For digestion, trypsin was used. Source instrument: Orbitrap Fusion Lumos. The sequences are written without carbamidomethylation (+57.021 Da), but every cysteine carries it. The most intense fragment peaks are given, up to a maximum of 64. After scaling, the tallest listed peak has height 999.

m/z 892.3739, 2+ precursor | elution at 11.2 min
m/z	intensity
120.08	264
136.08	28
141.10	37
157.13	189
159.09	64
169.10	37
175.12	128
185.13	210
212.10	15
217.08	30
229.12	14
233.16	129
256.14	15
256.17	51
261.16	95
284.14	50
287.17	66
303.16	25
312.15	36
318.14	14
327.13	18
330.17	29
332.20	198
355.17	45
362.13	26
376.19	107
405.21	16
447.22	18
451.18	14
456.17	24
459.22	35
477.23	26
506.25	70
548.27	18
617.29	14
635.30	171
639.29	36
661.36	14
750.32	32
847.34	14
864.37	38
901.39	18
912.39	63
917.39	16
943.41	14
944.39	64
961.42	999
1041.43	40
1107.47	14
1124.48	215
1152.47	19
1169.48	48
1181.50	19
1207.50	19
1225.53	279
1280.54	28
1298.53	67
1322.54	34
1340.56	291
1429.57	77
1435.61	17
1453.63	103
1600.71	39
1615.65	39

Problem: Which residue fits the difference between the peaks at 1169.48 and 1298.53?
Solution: Observed difference: 129.05. Matching residue: glutamate (E). Residue mass: 129.04.

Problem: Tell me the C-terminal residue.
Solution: Residue: arginine (R).

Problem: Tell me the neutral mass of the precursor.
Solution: 1782.733 Da; that is (m/z − 1.00728) times 2.

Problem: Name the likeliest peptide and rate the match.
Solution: APWMEQEGSEYWDR
Estimated confidence: 0.99

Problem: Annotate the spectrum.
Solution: 175.12 y1+, 639.29 y4+, 912.39 y7+, 1041.43 y8+, 1169.48 y9+, 1298.53 y10+, 1429.57 y11+, 1615.65 y12+, 169.10 b2+, 355.17 b3+, 750.32 y5-H2O+, 1152.47 y9-NH3+, 141.10 a2+, 136.08 imm Y, 159.09 imm W

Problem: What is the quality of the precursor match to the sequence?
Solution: The calculated m/z equals 892.3727; accordingly, the error equals +1.4 ppm.

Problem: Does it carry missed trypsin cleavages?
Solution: Count: 0.

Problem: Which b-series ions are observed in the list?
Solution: b2 and b3.

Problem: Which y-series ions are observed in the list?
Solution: y1, y4, y7, y8, y9, y10, y11 and y12.